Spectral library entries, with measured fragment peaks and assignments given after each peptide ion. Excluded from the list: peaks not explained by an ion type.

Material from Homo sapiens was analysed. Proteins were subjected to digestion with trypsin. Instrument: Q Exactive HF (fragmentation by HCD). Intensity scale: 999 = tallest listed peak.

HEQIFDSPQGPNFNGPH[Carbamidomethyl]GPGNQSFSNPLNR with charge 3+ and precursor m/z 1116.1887
239.114	288	a2
249.098	259	b2-H2O
258.108	110	internal-EQ
267.108	981	b2
377.156	831	b3-H2O
395.167	479	b3
480.258	236	a4
499.299	431	y4
508.251	521	b4
613.342	109	y5
627.321	127	a5
655.320	267	b5
700.377	190	y6
770.344	623	b6
791.377	118	y14++
839.368	210	b7-H2O
839.904	129	y15++
847.440	139	y7
857.375	282	b7
868.419	177	y16++
925.440	155	y17++
934.478	205	y8
980.434	110	b17++
1062.524	116	y9
1082.490	155	b9
1104.517	441	y20++
1110.510	444	prec-NH3+++
1124.522	143	y21-NH3++
1133.039	444	y21++
1176.568	117	y10
1237.074	213	y23-NH3++
1237.571	364	y23-NH3++ 13C
1245.595	668	y23++
1280.607	314	y24-NH3++
1289.110	661	y24++
1330.648	609	y12
1338.105	175	y25-NH3++
1346.629	210	y25++
1387.671	999	y13
1411.629	198	y26-NH3++
1420.155	361	y26++
1420.650	775	y26++ 13C
1476.683	157	y27++
1532.213	203	y28-NH3++
1540.726	122	y28++
1541.225	323	y28++ 13C
1611.722	109	b14
1678.797	176	y15
1735.818	262	y16
1849.873	114	y17
Est. probability: 90%

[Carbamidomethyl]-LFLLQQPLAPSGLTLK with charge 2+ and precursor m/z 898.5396
129.103	136	y1-H2O
143.118	491	a1
147.113	62	y1
171.113	45	b1
258.144	58	internal-SGL
290.186	764	a2
318.181	999	b2
355.234	158	internal-LLQ
359.193	357	internal-SGLT
431.266	819	b3
544.347	167	b4
672.399	51	b5
715.437	760	y7
786.464	210	y8
800.456	49	b6
996.614	858	y10
1107.645	217	y11-NH3
1124.668	66	y11
1235.694	122	y12-NH3
1252.727	65	y12
1365.823	63	y13
Est. probability: 90%

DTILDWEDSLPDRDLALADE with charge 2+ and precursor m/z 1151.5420
159.092	172	imm(W)
217.082	116	b2
263.087	231	y2
312.156	578	b3-H2O
330.166	334	b3
443.251	119	b4
558.279	114	b5
668.335	150	internal-PDRDLA
873.397	118	b7
902.461	163	y8
1114.538	999	y10
1314.649	261	y12
1429.681	301	y13
1558.733	229	y14
1744.804	166	y15
1784.835	125	b15
1855.871	156	b16
Est. probability: 99%